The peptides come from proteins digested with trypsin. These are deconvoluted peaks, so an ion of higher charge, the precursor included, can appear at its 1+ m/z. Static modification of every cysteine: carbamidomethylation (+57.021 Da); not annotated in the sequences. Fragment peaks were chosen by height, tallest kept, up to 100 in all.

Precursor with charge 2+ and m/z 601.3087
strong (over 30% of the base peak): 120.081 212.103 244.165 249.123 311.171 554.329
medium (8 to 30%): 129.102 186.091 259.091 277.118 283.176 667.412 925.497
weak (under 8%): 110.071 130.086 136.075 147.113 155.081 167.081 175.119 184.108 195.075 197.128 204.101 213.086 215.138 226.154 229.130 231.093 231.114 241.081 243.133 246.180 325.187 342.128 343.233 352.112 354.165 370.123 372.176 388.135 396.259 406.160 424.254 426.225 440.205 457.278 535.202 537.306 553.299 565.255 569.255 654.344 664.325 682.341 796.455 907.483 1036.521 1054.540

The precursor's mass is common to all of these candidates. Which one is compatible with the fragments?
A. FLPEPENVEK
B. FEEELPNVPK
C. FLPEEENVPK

B, peptide FEEELPNVPK.

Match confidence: 99%
Labelled peaks: 120.081 = immonium F, 129.102 = y1-H2O+, 130.086 = y1-NH3+, 147.113 = y1+, 184.108 = internal PN-CO, 197.128 = internal VP, 212.103 = internal PN, 215.138 = internal EL-CO, 226.154 = y2-H2O+, 241.081 = internal EE-H2O, 243.133 = internal EL, 244.165 = y2+, 249.123 = a2+, 259.091 = internal EE, 277.118 = b2+, 311.171 = internal PNV, 325.187 = internal LPN, 343.233 = y3+, 354.165 = internal EEL-H2O, 370.123 = internal EEE-H2O, 372.176 = internal EEL, 388.135 = internal EEE, 406.160 = b3+, 424.254 = internal LPNV, 457.278 = y4+, 535.202 = b4+, 537.306 = y5-NH3+, 554.329 = y5+, 667.412 = y6+, 796.455 = y7+, 907.483 = y8-H2O+, 925.497 = y8+, 1036.521 = y9-H2O+, 1054.540 = y9+